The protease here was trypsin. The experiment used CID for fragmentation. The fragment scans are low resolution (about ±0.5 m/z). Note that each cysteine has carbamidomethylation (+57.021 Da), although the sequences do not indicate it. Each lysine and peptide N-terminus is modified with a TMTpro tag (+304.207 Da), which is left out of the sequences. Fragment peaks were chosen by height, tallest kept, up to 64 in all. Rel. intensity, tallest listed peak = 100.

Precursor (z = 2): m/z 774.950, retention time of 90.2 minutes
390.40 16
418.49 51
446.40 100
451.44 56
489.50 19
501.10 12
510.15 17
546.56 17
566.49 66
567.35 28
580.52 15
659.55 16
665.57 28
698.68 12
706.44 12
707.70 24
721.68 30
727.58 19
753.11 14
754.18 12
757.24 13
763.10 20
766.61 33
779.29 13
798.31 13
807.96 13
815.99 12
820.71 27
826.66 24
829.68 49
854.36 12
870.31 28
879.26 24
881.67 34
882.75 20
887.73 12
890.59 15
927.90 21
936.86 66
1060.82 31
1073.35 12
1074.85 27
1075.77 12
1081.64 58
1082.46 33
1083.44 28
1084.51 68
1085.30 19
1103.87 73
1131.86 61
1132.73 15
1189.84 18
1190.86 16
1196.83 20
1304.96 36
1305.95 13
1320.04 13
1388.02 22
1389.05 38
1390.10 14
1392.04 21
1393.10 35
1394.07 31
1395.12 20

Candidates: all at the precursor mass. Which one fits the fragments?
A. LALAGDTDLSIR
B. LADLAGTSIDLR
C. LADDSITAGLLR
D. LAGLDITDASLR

D, namely LAGLDITDASLR. The number of matched b and y ions is 5 for A, 5 for B, 5 for C and 11 for D.

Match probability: 0.99
Identified fragments: 446.40 y4 | 890.59 y8 | 1060.82 y10 | 1131.86 y11 | 566.49 y11++ | 418.49 b1 | 489.50 b2 | 546.56 b3 | 659.55 b4 | 887.73 b6 | 1103.87 b8 | 390.40 a1 | 1132.73 y11 isotope